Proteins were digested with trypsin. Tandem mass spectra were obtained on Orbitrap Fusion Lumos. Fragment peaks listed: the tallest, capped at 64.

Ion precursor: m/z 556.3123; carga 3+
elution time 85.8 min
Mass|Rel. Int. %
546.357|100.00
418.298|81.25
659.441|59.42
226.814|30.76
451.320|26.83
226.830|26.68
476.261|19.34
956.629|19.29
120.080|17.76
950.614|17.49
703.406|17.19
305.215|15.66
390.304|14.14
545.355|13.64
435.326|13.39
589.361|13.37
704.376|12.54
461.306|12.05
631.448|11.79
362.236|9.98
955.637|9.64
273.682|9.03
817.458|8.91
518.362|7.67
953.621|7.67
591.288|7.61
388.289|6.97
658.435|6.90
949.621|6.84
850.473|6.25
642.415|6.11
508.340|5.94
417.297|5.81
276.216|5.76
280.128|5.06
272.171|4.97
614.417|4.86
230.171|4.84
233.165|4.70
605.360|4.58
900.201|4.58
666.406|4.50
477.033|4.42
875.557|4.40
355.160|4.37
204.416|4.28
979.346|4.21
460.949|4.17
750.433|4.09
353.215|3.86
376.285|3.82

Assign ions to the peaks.
120.080 → imm. F
272.171 → y2
305.215 → cleaved tag
362.236 → b1
461.306 → b2
476.261 → y4
589.361 → b3
591.288 → y5
703.406 → b4
704.376 → y6
817.458 → y7
850.473 → b5

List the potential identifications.
(+304.21)-GVQNFILDGFPR (0.99)